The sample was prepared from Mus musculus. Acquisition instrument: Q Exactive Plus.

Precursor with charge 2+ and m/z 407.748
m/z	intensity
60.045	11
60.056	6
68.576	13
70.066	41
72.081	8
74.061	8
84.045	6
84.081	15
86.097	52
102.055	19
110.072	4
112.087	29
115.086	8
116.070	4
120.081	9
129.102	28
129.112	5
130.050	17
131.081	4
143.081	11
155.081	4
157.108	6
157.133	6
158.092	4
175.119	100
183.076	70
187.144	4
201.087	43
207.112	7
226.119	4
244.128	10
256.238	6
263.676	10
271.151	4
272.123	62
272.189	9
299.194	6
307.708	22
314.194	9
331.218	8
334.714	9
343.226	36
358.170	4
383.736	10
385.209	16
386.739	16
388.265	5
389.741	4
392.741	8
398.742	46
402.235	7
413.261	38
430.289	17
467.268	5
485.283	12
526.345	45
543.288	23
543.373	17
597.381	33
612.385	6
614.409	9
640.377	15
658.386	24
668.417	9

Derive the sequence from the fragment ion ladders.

The precursor sits at m/z 407.748 with charge 2+, so the neutral mass is 813.481 Da.

Series: y; read from: C-terminus; start: water plus a proton (19.018):
y1 175.119: +156.101 = R
y2 331.218: +156.099 = R
y3 430.289: +99.071 = V
y4 543.373: +113.084 = L/I
y5 614.409: +71.036 = A
Step from the last y ion to MH+: 200.08 = a gap that could be A + E

Starting from a proton (1.007), the b series reads from the N-terminus:
b1 130.050: +129.043 = tentatively E
b2 201.087: +71.037 = A
b3 272.123: +71.036 = A
b4 385.209: +113.086 = L/I
b6 640.377: +255.168 = a gap that could be R + V
From the last b ion to the whole peptide (MH+ - H2O): 156.10 = R

Result: (129.043 Da)AALVRR, incomplete where a mass is shown. Each L may be isoleucine.

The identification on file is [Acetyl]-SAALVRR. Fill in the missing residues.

[Acetyl]-S weighs 129.043, for the gap of 129.043.
Whole peptide: calculated 813.482 Da, measured 813.481.

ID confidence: confident
Annotated peaks:
* 60.05 = immonium S
* 72.08 = immonium V
* 86.10 = immonium L/I
* 102.06 = a(1)
* 112.09 = immonium R-17
* 115.09 = AA-28 internal
* 129.11 = immonium R
* 130.05 = b(1)
* 143.08 = AA internal
* 157.11 = y(1)-18
* 158.09 = y(1)-17
* 175.12 = y(1)
* 183.08 = b(2)-18
* 201.09 = b(2)
* 244.13 = a(3)
* 263.68 = y(4)-17^2+
* 272.12 = b(3)
* 272.19 = y(4)^2+
* 299.19 = y(5)-17^2+
* 307.71 = y(5)^2+
* 314.19 = y(2)-17
* 331.22 = y(2)
* 334.71 = y(6)-17^2+
* 343.23 = y(6)^2+
* 385.21 = b(4)
* 398.74 = p-18^2+
* 413.26 = y(3)-17
* 430.29 = y(3)
* 526.35 = y(4)-17
* 543.37 = y(4)
* 597.38 = y(5)-17
* 612.39 = a(6)
* 614.41 = y(5)
* 640.38 = b(6)
* 668.42 = y(6)-17